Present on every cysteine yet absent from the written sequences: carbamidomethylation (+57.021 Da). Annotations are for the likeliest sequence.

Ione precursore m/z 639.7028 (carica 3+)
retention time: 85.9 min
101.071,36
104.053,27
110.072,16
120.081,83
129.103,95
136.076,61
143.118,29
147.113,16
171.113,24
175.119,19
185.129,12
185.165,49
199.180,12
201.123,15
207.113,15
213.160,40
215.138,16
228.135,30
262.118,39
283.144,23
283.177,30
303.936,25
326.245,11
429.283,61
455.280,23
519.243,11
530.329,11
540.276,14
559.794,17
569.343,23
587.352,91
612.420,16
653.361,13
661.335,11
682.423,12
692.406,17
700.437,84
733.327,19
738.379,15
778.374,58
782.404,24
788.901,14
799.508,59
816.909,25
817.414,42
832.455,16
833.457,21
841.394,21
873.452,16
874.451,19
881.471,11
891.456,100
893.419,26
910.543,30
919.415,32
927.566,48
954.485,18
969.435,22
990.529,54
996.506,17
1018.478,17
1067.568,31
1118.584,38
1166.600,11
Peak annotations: y1 (147.113) | y4 (429.283) | y5 (530.329) | y6 (587.352) | y7 (700.437) | y8 (799.508) | y9 (927.566) | b7 (778.374) | b8 (891.456) | b9 (990.529) | b10 (1118.584) | b10++ (559.794) | y1-H2O (129.103) | y6-H2O (569.343) | y7-H2O (682.423) | y9-NH3 (910.543) | y9-H2O++ (455.280) | b8-H2O (873.452) | internal LG-CO (143.118) | internal LG (171.113) | internal LV-CO (185.165) | internal SL (201.123) | internal LV (213.160) | internal VQ (228.135) | internal PGK (283.177) | immonium Q (101.071) | immonium Y (136.076)
Peptide: KYNSLGDLVQVLGTPGKK
Est. probability: 90%
Mods: none
Chemical formula: C86H145N23O26
Monoisotopic mass: 1916.0731 Da
Intensity explained: 60%
Bonds covered: 9 of 17
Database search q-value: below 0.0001
Species: Mus musculus
Observed mass: 1916.087 Da
Order not fixed by the main ion series: K1-D7, P15-K17

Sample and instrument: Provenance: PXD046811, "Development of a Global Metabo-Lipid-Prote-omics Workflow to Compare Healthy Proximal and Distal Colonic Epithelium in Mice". The sample derives from Mus musculus. Sample conditions: genotype: wild type; health: healthy. Proteolysis was carried out with trypsin. Fragment spectra were generated by HCD and measured on Q Exactive HF-X.